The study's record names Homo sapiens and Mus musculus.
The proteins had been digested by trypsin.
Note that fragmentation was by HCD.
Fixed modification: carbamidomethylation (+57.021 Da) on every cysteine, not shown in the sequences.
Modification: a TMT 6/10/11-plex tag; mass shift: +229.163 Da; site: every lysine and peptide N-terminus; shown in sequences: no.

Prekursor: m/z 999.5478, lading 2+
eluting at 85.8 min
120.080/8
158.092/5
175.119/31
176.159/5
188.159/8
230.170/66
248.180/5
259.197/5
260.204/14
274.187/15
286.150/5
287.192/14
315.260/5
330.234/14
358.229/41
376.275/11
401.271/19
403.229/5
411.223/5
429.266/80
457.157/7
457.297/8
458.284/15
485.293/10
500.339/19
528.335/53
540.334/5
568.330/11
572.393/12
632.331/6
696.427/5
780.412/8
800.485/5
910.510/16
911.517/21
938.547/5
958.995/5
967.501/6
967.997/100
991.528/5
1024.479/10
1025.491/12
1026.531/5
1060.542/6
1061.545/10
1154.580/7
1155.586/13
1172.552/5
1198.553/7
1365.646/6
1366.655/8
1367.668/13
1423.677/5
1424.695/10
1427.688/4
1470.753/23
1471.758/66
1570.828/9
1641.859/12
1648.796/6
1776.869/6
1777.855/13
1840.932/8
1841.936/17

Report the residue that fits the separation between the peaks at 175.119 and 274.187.
It works out to 99.068, which fits valine (V) (residue mass 99.068).

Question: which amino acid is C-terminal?
The residue is arginine (R).

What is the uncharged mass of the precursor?
1997.081 Da, from (m/z − 1.00728) × 2.

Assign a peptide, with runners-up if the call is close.
* QAVPALELGTAWEEVR, 0.99

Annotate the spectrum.
158.092 y(1)-NH3, 175.119 y(1), 230.170 whole tag, 274.187 y(2), 330.234 a(1), 358.229 b(1), 401.271 a(2), 403.229 y(3), 411.223 PALE internal, 429.266 b(2), 500.339 a(3), 528.335 b(3), 696.427 b(5), 938.547 b(7), 1060.542 y(9), 1172.552 y(10)-NH3, 1470.753 y(13)

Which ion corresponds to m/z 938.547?
For m/z 938.547, the assignment is b(7): the first 7 residues (QAVPALE), charge 1+.

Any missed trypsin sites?
Zero.

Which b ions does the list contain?
b1, b2, b3, b5 and b7.